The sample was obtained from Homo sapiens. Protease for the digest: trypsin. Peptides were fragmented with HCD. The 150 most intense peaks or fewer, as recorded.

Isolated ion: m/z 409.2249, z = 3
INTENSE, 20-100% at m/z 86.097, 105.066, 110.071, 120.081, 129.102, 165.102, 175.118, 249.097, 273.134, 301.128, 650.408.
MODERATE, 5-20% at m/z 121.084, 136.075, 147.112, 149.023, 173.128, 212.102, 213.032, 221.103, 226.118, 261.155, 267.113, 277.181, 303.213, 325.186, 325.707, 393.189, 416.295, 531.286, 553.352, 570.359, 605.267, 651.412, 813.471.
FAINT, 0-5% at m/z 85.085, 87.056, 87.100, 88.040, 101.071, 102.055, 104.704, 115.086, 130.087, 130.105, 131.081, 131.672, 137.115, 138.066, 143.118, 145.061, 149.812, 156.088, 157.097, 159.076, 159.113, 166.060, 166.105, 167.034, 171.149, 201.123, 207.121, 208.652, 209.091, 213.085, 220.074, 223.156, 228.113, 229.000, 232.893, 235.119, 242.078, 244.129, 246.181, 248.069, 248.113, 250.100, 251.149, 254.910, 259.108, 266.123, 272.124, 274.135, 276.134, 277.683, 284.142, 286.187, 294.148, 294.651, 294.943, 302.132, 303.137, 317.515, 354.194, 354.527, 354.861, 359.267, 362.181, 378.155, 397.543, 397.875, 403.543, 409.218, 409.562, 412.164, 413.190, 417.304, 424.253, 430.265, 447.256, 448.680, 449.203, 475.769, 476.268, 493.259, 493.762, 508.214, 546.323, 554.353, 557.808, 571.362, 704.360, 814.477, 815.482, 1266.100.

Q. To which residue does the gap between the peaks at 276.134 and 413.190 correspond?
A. The two peaks differ by 137.056; this matches histidine (H), residue mass 137.059.

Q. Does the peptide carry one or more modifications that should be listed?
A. No, none to report.

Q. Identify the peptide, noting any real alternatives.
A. {"FQHYPHIKR": "almost certain"}

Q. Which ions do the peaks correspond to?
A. immonium L/I = 86.097; immonium L/I 13C = 87.100; immonium Q = 101.071; immonium H = 110.071; immonium F = 120.081; immonium F 13C = 121.084; immonium Y = 136.075; y1 = 175.118; int. PH-CO = 207.121; y3++ = 208.652; int. HI-CO = 223.156; int. PH = 235.119; int. HI = 251.149; b2-NH3 = 259.108; int. QH = 266.123; int. HY-CO = 273.134; int. HY-CO 13C = 274.135; b2 = 276.134; y4++ = 277.181; y4++ 13C = 277.683; y2-NH3 = 286.187; int. HY = 301.128; int. HY 13C = 302.132; y2 = 303.213; y7+++ = 317.515; y5++ = 325.707; prec-NH3+++ = 403.543; b3 = 413.190; y3 = 416.295; y7++ = 475.769; y7++ 13C = 476.268; y8-NH3++ = 531.286; y4 = 553.352; y4 13C = 554.353; y5 = 650.408; y5 13C = 651.412; y6 = 813.471; y6 13C = 814.477; y6 13C2 = 815.482